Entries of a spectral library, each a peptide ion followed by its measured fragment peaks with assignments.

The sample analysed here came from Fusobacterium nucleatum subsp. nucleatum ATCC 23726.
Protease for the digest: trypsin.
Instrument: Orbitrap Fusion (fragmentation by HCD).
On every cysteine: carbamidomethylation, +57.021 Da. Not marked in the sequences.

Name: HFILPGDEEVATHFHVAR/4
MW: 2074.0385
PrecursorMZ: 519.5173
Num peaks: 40
157.097 31
173.452 14
175.119 23 y1
187.144 46
189.087 21
217.082 42 internal-DE-CO
239.114 12 internal-TH
245.077 15 internal-DE
246.156 15 y2
257.140 44 a2
260.197 27
270.109 46 internal-PGD
285.135 100 b2
292.130 16
330.166 13
345.225 23 y3
380.209 81 b3-H2O
383.710 48 y6++
398.219 92 b3
399.152 13 internal-PGDE
423.261 13
434.234 25 y7++
469.752 32 y8++
480.283 32
482.284 66 y4
511.303 98 b4
551.320 54
592.347 23
629.353 87 y5
639.325 13 y11-H2O++
664.404 65
705.431 13
754.303 15
766.412 42 y6
780.406 17 b7
793.446 18
825.418 21
867.460 37 y7
880.479 98
938.497 43 y8
How sure: confident, 99%

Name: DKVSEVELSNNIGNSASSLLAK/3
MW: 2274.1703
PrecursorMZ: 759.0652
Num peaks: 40
185.092 7
200.139 7 y2-H2O
201.123 8 y2-NH3
202.082 12 internal-SN
218.150 14 y2
226.119 13 b2-H2O
244.129 13 b2
288.203 28
299.099 8
316.125 7 internal-SNN
316.151 7 internal-VSE
325.188 9 b3-H2O
331.234 16 y3
343.198 16 b3
444.318 7 y4
531.351 10 y5
559.273 12 b5
618.383 21 y6
646.316 12
658.341 17 b6
687.370 9
689.420 18 y7
776.453 18 y8
787.385 20 b7
793.385 13
890.431 11
890.501 12 y9
900.468 18 b8
929.506 7 y10-H2O
930.493 14 y10-NH3
947.516 100 y10
987.498 8 b9
989.522 7
1038.527 8
1060.600 8 y11
1101.545 10 b10
1198.561 8 b11-NH3
1215.585 21 b11
1276.618 6
1286.660 7
How sure: confident, 99%

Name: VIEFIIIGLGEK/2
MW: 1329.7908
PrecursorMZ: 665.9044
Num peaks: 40
120.081 62 Imm-F
129.102 33 y1-H2O
130.086 11 y1-NH3
136.076 37
147.113 20 y1
159.092 70
173.129 16
173.454 38
175.119 12
183.149 12
185.165 100 a2
199.181 14 internal-II-CO
201.124 11
204.135 11
211.145 10
213.160 49 b2
215.139 16 internal-IE-CO
217.137 14
227.176 11 internal-II
228.135 10 internal-GLG
243.134 22 internal-IE
249.124 13 internal-EF-CO
251.103 29
261.158 17
265.119 18
272.177 11
277.119 19 internal-EF
333.178 24 y3
342.203 25 b3
374.242 16 internal-FII
378.203 10
390.204 32 internal-IEF
414.273 31
446.264 18 y4
503.285 66 y5
616.369 45 y6
729.454 45 y7
842.540 17 y8
989.606 22 y9
1118.649 22 y10
How sure: confident, 99%